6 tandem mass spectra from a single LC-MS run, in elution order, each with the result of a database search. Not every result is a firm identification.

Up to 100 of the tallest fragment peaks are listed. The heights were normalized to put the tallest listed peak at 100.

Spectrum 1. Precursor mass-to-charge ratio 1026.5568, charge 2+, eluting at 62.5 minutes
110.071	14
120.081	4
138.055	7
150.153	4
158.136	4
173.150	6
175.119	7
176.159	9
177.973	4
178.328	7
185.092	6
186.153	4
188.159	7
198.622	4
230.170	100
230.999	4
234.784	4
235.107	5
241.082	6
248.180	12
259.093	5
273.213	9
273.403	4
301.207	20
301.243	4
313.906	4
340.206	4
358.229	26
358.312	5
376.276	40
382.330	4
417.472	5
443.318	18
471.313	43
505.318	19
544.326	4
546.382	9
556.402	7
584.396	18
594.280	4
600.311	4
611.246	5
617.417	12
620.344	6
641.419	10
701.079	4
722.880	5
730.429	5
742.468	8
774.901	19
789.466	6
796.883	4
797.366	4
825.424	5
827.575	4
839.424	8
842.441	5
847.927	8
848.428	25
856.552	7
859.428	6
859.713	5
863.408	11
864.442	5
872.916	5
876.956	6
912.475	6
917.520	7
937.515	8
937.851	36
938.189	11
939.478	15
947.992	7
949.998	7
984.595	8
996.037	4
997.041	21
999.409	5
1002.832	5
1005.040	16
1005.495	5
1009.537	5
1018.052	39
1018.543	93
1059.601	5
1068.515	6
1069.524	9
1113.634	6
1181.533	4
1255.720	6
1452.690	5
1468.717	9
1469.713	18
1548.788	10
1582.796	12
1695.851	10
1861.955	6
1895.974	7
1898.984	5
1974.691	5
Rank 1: (+229.16)-AGLLGTLEEM(+31.99)RDEK(+229.16) (confidence 90%)
Formula: C81[13C]8H152N20[15N]2O30S; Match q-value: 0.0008
Peaks accounted for: [(230.170, "intact tag"), (471.313, "b3"), (376.276, "y1"), (1018.052, "precursor-NH3^2+"), (358.229, "b2"), (301.207, "b1"), (505.318, "y2"), (584.396, "b4"), (443.318, "a3"), (939.478, "y5"), (641.419, "b5"), (1468.717, "y10"), (273.213, "a1"), (742.468, "b6"), (984.595, "b8"), (839.424, "y12-NH3^2+"), (556.402, "a4"), (1068.515, "y6"), (1113.634, "b9"), (620.344, "y3")]

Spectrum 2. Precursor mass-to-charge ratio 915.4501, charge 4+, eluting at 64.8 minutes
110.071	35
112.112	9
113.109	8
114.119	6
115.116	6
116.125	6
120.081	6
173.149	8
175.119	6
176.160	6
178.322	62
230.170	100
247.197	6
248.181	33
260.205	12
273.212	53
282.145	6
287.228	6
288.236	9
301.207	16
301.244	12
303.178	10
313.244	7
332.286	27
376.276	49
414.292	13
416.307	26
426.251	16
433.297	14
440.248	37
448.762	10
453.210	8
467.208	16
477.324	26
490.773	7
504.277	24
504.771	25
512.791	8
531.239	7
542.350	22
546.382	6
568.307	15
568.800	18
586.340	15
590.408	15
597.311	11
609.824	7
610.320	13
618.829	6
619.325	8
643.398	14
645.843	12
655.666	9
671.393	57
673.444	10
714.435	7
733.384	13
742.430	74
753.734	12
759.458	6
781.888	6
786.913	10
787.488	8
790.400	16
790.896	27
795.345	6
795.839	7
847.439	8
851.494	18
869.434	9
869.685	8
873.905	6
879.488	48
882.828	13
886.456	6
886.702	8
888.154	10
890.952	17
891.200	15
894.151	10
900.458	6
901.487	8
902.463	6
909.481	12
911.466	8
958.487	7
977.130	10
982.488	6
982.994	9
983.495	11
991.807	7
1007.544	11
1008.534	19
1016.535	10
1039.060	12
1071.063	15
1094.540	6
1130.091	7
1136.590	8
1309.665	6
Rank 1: (+229.16)-ALQEAHQ(+0.98)QTLDDLQAEEDK(+229.16)VNS(+79.97)LS(+79.97)K(+229.16) (confidence 70%); else (+229.16)-ALQEAHQQ(+0.98)TLDDLQAEEDK(+229.16)VNS(+79.97)LS(+79.97)K(+229.16) (confidence 20%)
Peaks accounted for under the best match: [(230.170, "intact tag"), (742.430, "b5"), (671.393, "b4"), (273.212, "a1"), (376.276, "y1"), (879.488, "b6"), (440.248, "b6^2+"), (110.071, "immonium H"), (790.896, "b12^2+"), (504.771, "b7^2+"), (542.350, "b3"), (1008.534, "b7"), (851.494, "a6"), (568.800, "b8^2+"), (890.952, "precursor-H3PO4^4+"), (301.207, "b1"), (891.200, "precursor-H3PO4^4+ iso1"), (643.398, "a4"), (610.320, "b9-H2O^2+"), (733.384, "b11^2+"), (414.292, "b2"), (1136.590, "b8"), (619.325, "b9^2+"), (847.439, "b13^2+"), (911.466, "b14^2+"), (714.435, "a5"), (781.888, "b12-H2O^2+"), (902.463, "b14-H2O^2+")]

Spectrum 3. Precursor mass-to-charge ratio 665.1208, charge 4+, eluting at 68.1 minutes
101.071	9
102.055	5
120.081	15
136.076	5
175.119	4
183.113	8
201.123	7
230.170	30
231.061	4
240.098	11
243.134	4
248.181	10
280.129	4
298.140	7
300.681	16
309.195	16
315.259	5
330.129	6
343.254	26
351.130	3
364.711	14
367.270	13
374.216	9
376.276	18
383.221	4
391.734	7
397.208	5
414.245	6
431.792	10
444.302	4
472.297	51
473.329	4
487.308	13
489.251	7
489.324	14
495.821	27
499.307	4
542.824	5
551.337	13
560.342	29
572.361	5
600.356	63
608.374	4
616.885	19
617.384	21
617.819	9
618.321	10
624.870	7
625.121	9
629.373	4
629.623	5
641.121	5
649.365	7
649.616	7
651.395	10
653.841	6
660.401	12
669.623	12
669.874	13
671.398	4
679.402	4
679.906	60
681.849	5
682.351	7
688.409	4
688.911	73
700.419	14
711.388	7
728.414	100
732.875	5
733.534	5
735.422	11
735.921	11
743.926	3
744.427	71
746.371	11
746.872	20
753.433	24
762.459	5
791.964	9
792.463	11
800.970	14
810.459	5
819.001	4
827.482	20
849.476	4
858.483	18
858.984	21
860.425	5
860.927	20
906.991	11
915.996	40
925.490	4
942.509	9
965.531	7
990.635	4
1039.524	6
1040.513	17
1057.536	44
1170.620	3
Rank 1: (+229.16)-LEQQVDDLEGS(-18.01)LEQEK(+229.16)K(+229.16) (confidence 75%); else (+229.16)-LEQQVDDLE(-18.01)GSLEQEK(+229.16)K(+229.16) (confidence 10%)
Peaks accounted for under the best match: [(728.414, "b4"), (744.427, "y9^2+"), (600.356, "b3"), (679.906, "y8^2+"), (472.297, "b2"), (1057.536, "b7"), (915.996, "y12^2+"), (230.170, "intact tag"), (560.342, "y5^2+"), (495.821, "y4^2+"), (343.254, "b1"), (617.384, "y6^2+ iso1"), (858.984, "y11^2+ iso1"), (827.482, "b5"), (616.885, "y6^2+"), (376.276, "y1"), (858.483, "y11^2+"), (1040.513, "b7-NH3"), (800.970, "y10^2+"), (700.419, "a4"), (367.270, "y2^2+"), (551.337, "y5-H2O^2+"), (487.308, "y4-NH3^2+"), (906.991, "y12-H2O^2+"), (792.463, "y10-NH3^2+"), (735.921, "y9-NH3^2+"), (735.422, "y9-H2O^2+"), (431.792, "y3^2+"), (651.395, "y7^2+"), (942.509, "b6"), (101.071, "immonium Q"), (791.964, "y10-H2O^2+"), (183.113, "S(-18.01)L internal"), (965.531, "y13^2+"), (711.388, "b4-NH3"), (1039.524, "b7-H2O"), (330.129, "VDD internal"), (733.534, "y2"), (572.361, "a3"), (102.055, "immonium E"), (315.259, "a1"), (810.459, "b5-NH3"), (925.490, "b6-NH3"), (608.374, "y6-NH3^2+"), (671.398, "y8-NH3^2+"), (231.061, "DD internal"), (243.134, "LE internal"), (444.302, "a2"), (990.635, "y4"), (849.476, "y11-H2O^2+"), (1170.620, "b8")]

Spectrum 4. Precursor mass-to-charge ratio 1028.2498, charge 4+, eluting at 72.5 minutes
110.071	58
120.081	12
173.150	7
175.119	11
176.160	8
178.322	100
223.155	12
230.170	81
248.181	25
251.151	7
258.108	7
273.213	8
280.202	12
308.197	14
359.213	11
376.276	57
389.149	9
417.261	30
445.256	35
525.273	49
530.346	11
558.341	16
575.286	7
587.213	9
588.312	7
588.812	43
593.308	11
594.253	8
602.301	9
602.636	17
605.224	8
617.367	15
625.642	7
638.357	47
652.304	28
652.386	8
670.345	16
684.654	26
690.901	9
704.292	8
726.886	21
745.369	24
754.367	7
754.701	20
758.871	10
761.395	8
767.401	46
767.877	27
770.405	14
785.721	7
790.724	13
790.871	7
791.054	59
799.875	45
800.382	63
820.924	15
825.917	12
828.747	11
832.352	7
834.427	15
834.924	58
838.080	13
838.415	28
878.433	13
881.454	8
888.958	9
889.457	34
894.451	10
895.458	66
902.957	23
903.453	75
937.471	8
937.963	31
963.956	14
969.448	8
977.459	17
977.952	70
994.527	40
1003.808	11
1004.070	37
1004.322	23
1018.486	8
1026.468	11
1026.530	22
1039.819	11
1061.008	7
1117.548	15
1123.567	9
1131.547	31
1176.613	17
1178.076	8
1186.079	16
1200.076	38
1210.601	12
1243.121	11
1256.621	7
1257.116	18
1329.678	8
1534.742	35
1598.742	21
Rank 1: (+229.16)-ESEK(+229.16)EN(+0.98)YLSEHC(+45.99)PPLHIPGSM(+15.99)SEVQELC(+45.99)K(+229.16) (confidence 70%); else (+229.16)-ESEK(+229.16)EN(+0.98)YLSEHC(+45.99)PPLHIP(+15.99)GSMSEVQELC(+45.99)K(+229.16) (confidence 30%)
Peaks accounted for under the best match: [(230.170, "intact tag"), (903.453, "b11^2+"), (977.952, "b12^2+"), (895.458, "y5"), (800.382, "b16^3+"), (110.071, "immonium H"), (834.924, "b10^2+"), (376.276, "y1"), (525.273, "y2"), (638.357, "y3"), (767.401, "y4"), (799.875, "y12^2+"), (588.812, "b6^2+"), (994.527, "y6"), (1200.076, "b16^2+"), (1534.742, "y12-CH4SO"), (445.256, "PPLH internal"), (1131.547, "b15^2+"), (652.304, "b12^3+"), (838.415, "b17^3+ iso1"), (767.877, "y12-CH4SO^2+"), (684.654, "b13^3+"), (726.886, "b8^2+"), (1598.742, "y12"), (754.701, "b15^3+"), (1257.116, "b17^2+ iso1"), (602.636, "b11^3+"), (1176.613, "b6"), (558.341, "PPLHI internal"), (670.345, "b7^2+"), (770.405, "b9^2+"), (308.197, "PPL internal"), (838.080, "b17^3+"), (878.433, "y5-NH3"), (223.155, "LH-CO internal"), (825.917, "b10-H2O^2+"), (1210.601, "y8"), (1026.468, "b13^2+"), (359.213, "b1"), (894.451, "b11-H2O^2+"), (1123.567, "y7"), (389.149, "PGSM(+15.99) internal"), (761.395, "b9-H2O^2+"), (605.224, "PGSM(+15.99)SE internal"), (1256.621, "b17^2+"), (575.286, "b3"), (258.108, "QE internal"), (251.151, "LH internal"), (790.871, "y12-H2O^2+")]

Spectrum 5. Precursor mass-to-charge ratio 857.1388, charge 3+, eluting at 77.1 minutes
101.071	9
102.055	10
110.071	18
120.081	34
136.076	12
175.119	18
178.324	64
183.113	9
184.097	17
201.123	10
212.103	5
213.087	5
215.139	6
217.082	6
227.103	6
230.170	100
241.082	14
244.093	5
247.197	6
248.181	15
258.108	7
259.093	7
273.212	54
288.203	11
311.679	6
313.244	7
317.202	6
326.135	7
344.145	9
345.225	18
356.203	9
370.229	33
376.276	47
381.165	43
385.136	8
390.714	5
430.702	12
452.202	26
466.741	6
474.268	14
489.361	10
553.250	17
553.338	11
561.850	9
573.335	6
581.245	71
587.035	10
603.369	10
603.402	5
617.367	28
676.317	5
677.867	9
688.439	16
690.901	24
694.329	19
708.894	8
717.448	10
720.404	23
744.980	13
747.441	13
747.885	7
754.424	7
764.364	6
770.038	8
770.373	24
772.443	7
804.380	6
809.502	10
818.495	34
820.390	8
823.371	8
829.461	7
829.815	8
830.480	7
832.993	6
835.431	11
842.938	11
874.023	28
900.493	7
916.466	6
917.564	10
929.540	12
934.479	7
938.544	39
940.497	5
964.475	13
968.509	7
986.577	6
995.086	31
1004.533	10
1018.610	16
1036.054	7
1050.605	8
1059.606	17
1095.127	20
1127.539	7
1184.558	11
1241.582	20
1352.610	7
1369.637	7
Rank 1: (+229.16)-C(+47.98)AELEEELK(+229.16)TVTNNLK(+229.16) (confidence 90%)
Formula: C101[13C]12H192N23[15N]3O38S; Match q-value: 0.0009
Peaks accounted for: [(230.170, "intact tag"), (581.245, "b3"), (376.276, "y1"), (381.165, "b1"), (938.544, "y12^2+"), (818.495, "y5"), (995.086, "y13^2+"), (874.023, "y11^2+"), (452.202, "b2"), (1095.127, "y15^2+"), (694.329, "b4"), (1059.606, "y14^2+"), (553.250, "a3"), (1018.610, "y7"), (688.439, "y8^2+"), (744.980, "y9^2+"), (929.540, "y12-H2O^2+"), (917.564, "y6"), (489.361, "y2"), (809.502, "y10^2+"), (102.055, "immonium E"), (717.448, "y4"), (1050.605, "y14-H2O^2+"), (823.371, "b5"), (986.577, "y13-NH3^2+"), (603.402, "y3"), (676.317, "b4-H2O")]

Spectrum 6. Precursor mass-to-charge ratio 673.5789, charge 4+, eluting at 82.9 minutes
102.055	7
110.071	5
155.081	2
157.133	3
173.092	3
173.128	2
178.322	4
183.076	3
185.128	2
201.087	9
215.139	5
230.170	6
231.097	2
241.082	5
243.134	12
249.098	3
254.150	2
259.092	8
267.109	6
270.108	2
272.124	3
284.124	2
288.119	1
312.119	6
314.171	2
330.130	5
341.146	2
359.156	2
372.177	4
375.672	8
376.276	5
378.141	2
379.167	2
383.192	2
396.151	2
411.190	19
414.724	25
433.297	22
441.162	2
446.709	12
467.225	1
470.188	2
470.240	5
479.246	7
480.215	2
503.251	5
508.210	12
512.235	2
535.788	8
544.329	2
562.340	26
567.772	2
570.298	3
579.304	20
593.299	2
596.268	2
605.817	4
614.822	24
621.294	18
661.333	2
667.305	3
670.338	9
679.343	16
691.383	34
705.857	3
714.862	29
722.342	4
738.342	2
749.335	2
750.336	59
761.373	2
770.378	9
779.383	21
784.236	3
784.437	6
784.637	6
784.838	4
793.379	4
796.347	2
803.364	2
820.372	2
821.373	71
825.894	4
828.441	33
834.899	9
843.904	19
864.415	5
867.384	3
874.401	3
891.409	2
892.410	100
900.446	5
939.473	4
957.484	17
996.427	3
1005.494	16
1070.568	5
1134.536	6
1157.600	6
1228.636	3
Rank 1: (+229.16)-C(+45.99)ELQ(+0.98)AALEEAEASLEHEEGK(+229.16) (confidence 50%); else (+229.16)-C(+45.99)EIQ(+0.98)AALEEAEASLEHEEGK(+229.16) (confidence 50%)
Peaks accounted for under the best match: [(892.410, "b6"), (821.373, "b5"), (750.336, "b4"), (691.383, "y4"), (828.441, "y5"), (714.862, "y11^2+"), (562.340, "y3"), (414.724, "y5^2+"), (614.822, "y9^2+"), (433.297, "y2"), (779.383, "y12^2+"), (579.304, "y8^2+"), (843.904, "y13^2+"), (621.294, "b3"), (957.484, "y6"), (679.343, "y10^2+"), (1005.494, "b7"), (508.210, "b2"), (243.134, "EL internal"), (834.899, "y13-H2O^2+"), (201.087, "Q(+0.98)A internal"), (670.338, "y10-H2O^2+"), (770.378, "y12-H2O^2+"), (259.092, "EE internal"), (535.788, "y7^2+"), (102.055, "immonium E"), (479.246, "y6^2+"), (267.109, "EH internal"), (1157.600, "y8"), (312.119, "EEA-H2O internal"), (230.170, "intact tag"), (1134.536, "b8"), (470.240, "y6-H2O^2+"), (215.139, "EL-CO internal"), (900.446, "y14^2+"), (241.082, "EE-H2O internal"), (330.130, "EEA internal"), (110.071, "immonium H"), (376.276, "y1"), (864.415, "a6"), (1070.568, "y7"), (939.473, "y6-H2O"), (722.342, "a4"), (605.817, "y9-H2O^2+"), (372.177, "ELQ(+0.98) internal"), (793.379, "a5"), (157.133, "AL-CO internal"), (570.298, "y8-H2O^2+"), (272.124, "Q(+0.98)AA internal"), (249.098, "EH-H2O internal"), (1228.636, "y9"), (705.857, "y11-H2O^2+"), (874.401, "b6-H2O"), (173.092, "Q(+0.98)A-CO internal"), (396.151, "EHE internal"), (185.128, "AL internal"), (544.329, "y3-H2O"), (314.171, "LQ(+0.98)A internal"), (378.141, "EHE-H2O internal"), (593.299, "a3"), (379.167, "b1"), (480.215, "a2"), (270.108, "EAS-H2O internal"), (803.364, "b5-H2O"), (231.097, "EE-CO internal"), (359.156, "AEAS internal"), (288.119, "EAS internal"), (467.225, "SLEH internal")]

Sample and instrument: The sample was prepared from Mus musculus. Peptides were generated by digestion with trypsin. Instrument | Orbitrap Fusion Lumos.